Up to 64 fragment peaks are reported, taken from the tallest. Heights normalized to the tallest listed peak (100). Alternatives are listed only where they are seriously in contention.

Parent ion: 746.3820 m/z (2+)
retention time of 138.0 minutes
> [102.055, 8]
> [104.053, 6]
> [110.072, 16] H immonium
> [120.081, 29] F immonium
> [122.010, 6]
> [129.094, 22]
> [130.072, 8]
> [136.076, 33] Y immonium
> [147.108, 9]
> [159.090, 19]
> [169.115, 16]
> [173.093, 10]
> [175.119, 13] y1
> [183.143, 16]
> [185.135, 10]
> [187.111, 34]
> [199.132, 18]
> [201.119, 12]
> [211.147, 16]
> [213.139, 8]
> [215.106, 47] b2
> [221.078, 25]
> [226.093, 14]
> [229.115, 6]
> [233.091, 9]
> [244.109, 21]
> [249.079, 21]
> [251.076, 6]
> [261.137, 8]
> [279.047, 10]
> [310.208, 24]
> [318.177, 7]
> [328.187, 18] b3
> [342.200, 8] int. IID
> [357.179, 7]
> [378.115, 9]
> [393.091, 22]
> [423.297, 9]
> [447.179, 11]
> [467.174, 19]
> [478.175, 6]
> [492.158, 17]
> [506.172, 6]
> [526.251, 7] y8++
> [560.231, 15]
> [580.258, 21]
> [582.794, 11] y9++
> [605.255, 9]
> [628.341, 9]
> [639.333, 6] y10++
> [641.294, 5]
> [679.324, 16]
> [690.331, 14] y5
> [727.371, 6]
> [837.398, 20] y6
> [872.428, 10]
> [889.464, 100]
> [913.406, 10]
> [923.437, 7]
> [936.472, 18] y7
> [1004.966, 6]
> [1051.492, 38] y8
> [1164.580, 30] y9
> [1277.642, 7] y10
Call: DVIIDVFHQYSR 0.99
Mods: none; Calculated monoisotopic mass: 1490.7518 Da; Cleavages seen: 7 of 11; Cleavage: one end was not made by the enzyme

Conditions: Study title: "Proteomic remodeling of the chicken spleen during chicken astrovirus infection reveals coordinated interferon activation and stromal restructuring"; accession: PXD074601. Sample species: Gallus gallus. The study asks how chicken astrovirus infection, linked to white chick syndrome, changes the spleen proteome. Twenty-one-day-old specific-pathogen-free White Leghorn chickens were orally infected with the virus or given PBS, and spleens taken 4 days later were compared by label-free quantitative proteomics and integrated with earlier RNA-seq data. Sample details: strain: specific-pathogen-free White Leghorn; material: spleen; time: 4 days post-infection. Cleaved with trypsin. The instrument used was Q Exactive.